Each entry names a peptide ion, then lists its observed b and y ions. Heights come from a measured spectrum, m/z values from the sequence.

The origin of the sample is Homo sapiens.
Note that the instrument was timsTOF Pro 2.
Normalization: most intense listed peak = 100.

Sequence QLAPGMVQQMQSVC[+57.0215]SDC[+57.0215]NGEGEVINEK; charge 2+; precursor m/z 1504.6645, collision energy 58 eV
313.187=44 [b3];390.198=55 [y3];503.282=56 [y4];598.302=66 [b6];602.351=27 [y5]
697.370=70 [b7];788.415=72 [y7];917.457=53 [y8];974.479=48 [y9];1084.528=44 [b10]
1088.522=66 [y10];1248.552=100 [y11];1363.579=26 [y12];1398.687=38 [b13];1558.718=24 [b14]

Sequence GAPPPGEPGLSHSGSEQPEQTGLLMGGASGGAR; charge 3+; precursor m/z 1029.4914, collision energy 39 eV
575.290=87 [y7];632.311=64 [y8];751.375=100 [y16++];951.952=72 [y20++];1241.093=85 [y26++]
1241.591=31 [b14];1457.666=32 [b16]

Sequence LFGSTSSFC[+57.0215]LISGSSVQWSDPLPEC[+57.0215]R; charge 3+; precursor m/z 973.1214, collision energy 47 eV
561.245=71 [y4];674.329=40 [y5];771.382=100 [y6];886.409=30 [y7];973.441=14 [y8]
987.424=27 [b9];1159.520=18 [y9];1213.592=41 [b11]

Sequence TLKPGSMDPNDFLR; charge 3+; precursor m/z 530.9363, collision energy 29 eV
343.234=46 [b3];381.201=100 [y6++];435.271=25 [y3];550.298=9 [y4];664.341=27 [y5]
745.377=37 [y13++];761.394=48 [y6];830.408=20 [b8]

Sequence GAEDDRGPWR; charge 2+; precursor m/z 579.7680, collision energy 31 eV
361.198=99 [y2];458.251=83 [y3];515.273=100 [y4];644.263=51 [b6];701.285=79 [b7]
984.417=31 [b9]

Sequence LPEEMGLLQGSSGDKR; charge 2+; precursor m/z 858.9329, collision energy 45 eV
303.214=92 [y2];340.187=72 [b3];469.229=67 [b4];657.291=100 [b6];706.348=85 [y7]
770.375=38 [b7];834.406=43 [y8];883.459=51 [b8];947.490=47 [y9];1060.575=48 [y10]
1117.596=24 [y11];1248.636=37 [y12];1506.722=13 [y14]

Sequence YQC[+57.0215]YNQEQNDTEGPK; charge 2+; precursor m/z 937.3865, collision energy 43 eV
452.160=55 [b3];531.277=94 [y5];729.266=69 [b5];760.347=100 [y7];888.406=84 [y8]

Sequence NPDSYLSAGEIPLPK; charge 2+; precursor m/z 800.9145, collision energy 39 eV
244.166=100 [y2];327.130=38 [b3];357.250=84 [y3];414.162=92 [b4];454.302=76 [y4]
567.386=63 [y5];577.225=91 [b5];690.309=79 [b6];696.429=36 [y6];753.451=95 [y7]
777.341=34 [b7];824.488=71 [y8];848.378=49 [b8];905.400=82 [b9];911.520=41 [y9]
1024.604=67 [y10];1034.443=38 [b10];1147.527=66 [b11];1187.667=54 [y11];1274.699=29 [y12]
1357.663=38 [b13];1389.726=27 [y13]

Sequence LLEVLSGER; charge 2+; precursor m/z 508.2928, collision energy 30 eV
356.218=16 [b3];361.183=13 [y3];448.215=25 [y4];455.286=14 [b4];561.299=80 [y5]
660.367=38 [y6];789.410=100 [y7];902.494=14 [y8]

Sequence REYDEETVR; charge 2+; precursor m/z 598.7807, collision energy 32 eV
375.235=50 [y3];504.278=100 [y4];564.241=64 [b4];633.320=66 [y5];693.284=67 [b5]
822.326=40 [b6];911.411=77 [y7];923.374=53 [b7]

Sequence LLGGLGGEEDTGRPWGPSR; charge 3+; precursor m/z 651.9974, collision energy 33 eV
416.225=30 [y4];454.302=53 [b5];507.267=46 [y9++];629.302=49 [y11++];699.357=36 [y6]
750.845=84 [y14++];807.387=64 [y15++];835.898=78 [y16++];864.408=100 [y17++];920.950=73 [y18++]

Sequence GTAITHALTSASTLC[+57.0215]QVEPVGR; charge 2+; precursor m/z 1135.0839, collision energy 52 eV
428.262=58 [y4];444.245=49 [b5];557.304=38 [y5];581.304=100 [b6];652.341=52 [b7]
765.425=37 [b8];784.431=75 [y7];866.473=61 [b9];944.462=32 [y8];953.505=29 [b10]
1024.542=44 [b11];1057.546=34 [y9];1111.574=28 [b12];1158.594=24 [y10];1245.626=25 [y11]
1316.663=37 [y12];1504.742=22 [y14]

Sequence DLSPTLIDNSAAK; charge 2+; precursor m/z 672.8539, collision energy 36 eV
316.150=56 [b3];490.262=100 [y5];605.289=72 [y6];718.373=63 [y7];831.457=97 [y8]
932.505=49 [y9];1029.557=29 [y10]